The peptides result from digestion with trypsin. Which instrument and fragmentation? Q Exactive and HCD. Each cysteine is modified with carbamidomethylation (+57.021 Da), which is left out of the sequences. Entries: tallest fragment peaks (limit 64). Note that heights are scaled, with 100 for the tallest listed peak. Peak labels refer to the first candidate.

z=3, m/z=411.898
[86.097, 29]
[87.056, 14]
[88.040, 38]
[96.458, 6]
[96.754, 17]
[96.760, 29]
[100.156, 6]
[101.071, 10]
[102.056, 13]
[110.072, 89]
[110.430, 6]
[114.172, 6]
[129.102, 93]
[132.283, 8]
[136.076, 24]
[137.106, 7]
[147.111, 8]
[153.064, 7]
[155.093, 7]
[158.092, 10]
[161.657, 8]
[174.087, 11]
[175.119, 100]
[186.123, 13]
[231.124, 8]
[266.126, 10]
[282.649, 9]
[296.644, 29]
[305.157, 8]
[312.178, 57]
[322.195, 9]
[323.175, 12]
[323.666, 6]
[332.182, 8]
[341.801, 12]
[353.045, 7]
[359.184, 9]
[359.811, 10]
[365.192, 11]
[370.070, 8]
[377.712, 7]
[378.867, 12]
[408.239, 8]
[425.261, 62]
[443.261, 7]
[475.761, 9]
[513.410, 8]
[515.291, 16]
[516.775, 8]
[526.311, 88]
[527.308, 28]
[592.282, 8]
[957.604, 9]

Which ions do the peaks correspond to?
175.12	y1+ +R
312.18	y2+ +H
425.26	y3+ +L
526.31	y4+ +T
305.16	b5++
158.09	y1-NH3+
408.24	y3-NH3+
475.76	y8-H2O++
592.28	b5-NH3+
296.64	b5-NH3++
266.13	HQ internal
86.10	imm. L/I
87.06	imm. N
101.07	imm. Q
110.07	imm. H

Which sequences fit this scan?
1. KHQTNVTLHR: 0.99